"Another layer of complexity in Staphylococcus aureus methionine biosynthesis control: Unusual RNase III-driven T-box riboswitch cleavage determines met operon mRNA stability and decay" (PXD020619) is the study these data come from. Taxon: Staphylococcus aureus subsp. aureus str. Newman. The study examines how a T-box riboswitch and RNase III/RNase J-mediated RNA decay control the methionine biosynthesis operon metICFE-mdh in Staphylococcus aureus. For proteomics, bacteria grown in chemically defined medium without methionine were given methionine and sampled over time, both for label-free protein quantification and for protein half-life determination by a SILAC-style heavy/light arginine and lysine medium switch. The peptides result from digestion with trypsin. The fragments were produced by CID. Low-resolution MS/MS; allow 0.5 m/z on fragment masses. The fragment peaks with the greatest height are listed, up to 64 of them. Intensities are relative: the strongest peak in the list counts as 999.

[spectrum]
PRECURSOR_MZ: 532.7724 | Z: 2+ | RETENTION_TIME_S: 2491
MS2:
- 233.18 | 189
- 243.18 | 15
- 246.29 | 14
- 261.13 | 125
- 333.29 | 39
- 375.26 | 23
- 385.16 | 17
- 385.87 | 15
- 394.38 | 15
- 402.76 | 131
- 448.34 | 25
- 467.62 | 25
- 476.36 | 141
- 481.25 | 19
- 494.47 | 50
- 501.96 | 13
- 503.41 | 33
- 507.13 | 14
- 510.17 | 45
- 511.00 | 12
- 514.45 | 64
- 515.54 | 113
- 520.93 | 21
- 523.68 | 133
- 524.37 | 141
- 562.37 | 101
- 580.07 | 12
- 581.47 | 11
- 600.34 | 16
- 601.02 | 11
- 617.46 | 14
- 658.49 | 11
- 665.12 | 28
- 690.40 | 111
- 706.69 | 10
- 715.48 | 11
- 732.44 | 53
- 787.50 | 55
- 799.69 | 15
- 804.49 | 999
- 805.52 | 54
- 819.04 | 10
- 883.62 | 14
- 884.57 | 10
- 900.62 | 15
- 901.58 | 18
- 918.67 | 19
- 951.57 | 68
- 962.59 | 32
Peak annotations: {"y3": 333.29, "y4": 448.34, "y5": 562.37, "y6": 690.40, "y7": 804.49, "y7^2": 402.76, "y8": 951.57, "y8^2": 476.36, "b2": 261.13, "b3": 375.26, "b4": 503.41, "b6": 732.44, "y7-17": 787.50, "a2": 233.18, "p-18^2": 523.68, "y7 iso1": 805.52}
Proposed peptide: LFNQNDSVK, probability 99%
Monoisotopic mass: 1063.5298 Da | Precursor mass error: +0.4 ppm | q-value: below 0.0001 | Taxon: Staphylococcus aureus | Measured neutral mass: 1063.530 Da